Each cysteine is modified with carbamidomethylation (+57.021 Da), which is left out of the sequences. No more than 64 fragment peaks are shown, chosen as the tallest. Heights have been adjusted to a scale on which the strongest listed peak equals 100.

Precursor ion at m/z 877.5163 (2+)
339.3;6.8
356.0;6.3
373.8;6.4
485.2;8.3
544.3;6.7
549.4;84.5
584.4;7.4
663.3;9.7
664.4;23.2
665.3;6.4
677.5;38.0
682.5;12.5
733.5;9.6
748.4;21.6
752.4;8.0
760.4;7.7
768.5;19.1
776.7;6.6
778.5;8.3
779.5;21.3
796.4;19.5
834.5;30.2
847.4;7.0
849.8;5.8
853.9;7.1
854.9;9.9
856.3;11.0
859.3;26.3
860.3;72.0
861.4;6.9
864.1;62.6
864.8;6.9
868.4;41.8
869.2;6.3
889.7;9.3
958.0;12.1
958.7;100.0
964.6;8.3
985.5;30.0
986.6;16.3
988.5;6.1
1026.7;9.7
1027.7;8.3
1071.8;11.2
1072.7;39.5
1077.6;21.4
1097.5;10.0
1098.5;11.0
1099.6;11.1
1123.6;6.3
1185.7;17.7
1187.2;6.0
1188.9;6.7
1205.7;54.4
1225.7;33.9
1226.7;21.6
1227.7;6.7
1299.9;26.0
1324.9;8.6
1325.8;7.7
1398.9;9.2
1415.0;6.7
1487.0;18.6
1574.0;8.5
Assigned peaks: y3 +ASR[Label:13C(6)] at 339.3, y5 +PL at 549.4, y6 +Q at 677.5, y7 +A at 748.4, y9 +PI at 958.7, y10 +N at 1072.7, y11 +L at 1185.7, y12 +N at 1299.9, y13 +V at 1398.9, b3 +ELL at 356.0, b6 +VNL at 682.5, b7 +N at 796.4, b10 +PIA at 1077.6, b11 +Q at 1205.7, b14 +PLA at 1487.0, b15 +S at 1574.0, y11-H2O 2+ at 584.4, b6-H2O at 664.4, b7-H2O at 778.5, b7-NH3 at 779.5, b9-H2O at 988.5, b11-NH3 at 1188.9, a7 at 768.5, p-H2O 2+ at 868.4, b6-H2O isotope at 665.3
Best hit: ELLVNLNPIAQPLASR[Label:13C(6)] (99%)
Mods: a heavy SILAC label on R16 | Monoisotopic mass: 1753.0193 Da | Error: -0.7 ppm | Matched intensity: 53% | Backbone bonds with an ion: 11 of 15 | Protein: H/ACA ribonucleoprotein complex subunit 2 (Nhp2, Q9CRB2) | Observed mass: 1753.018 Da | Residues the ladder does not order: E1-L3, P8-I9, P12-L13

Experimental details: Derived from Mus musculus. Conditions of this sample: strain: TtT/GF; material: cultured cells; silac mix: vehicle (light) and SB431542 TGFβ receptor I inhibitor (heavy); fraction: fraction 9. Peptides were produced with trypsin as the protease. Acquisition was done on LTQ Orbitrap. Expect fragment mass errors of up to 0.5 m/z.